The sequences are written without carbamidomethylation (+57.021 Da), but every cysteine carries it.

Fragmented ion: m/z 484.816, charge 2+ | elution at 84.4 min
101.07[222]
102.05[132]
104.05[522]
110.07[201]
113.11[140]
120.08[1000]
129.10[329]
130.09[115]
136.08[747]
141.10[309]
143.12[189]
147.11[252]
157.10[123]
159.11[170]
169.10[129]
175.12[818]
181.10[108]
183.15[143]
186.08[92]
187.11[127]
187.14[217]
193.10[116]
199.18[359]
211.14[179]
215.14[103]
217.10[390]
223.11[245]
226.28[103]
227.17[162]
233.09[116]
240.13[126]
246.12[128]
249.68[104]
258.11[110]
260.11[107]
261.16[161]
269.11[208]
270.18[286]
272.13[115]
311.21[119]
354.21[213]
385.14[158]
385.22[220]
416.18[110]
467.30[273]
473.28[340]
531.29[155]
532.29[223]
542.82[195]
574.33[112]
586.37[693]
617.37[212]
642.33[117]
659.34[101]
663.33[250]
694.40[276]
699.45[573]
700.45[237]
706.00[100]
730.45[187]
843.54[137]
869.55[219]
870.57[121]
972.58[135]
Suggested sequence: VGIILINAR
P(correct): 99%
Modified residues: none | Molecular formula: C44H81N13O11 | Backbone bonds with an ion: 6 of 8 | Source protein: RNA pyrophosphohydrolase (rppH, Q1LIQ3) | Protein positions: 11-19 | Precursor neutral mass: 967.617 Da | Peptide ends: one end was not made by the enzyme
Assigned peaks:
- y1, 175.12
- y4, 473.28
- y5, 586.37
- y6, 699.45
- y8, 869.55
- b2, 157.10
- b3, 270.18
- a2, 129.10

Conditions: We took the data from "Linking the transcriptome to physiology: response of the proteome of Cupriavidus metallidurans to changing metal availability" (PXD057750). The origin of the sample is Cupriavidus metallidurans CH34. Experimental condition: medium: Tris-buffered mineral salt medium with sodium gluconate. enzyme=trypsin. Instrument: Orbitrap Exploris 480, HCD.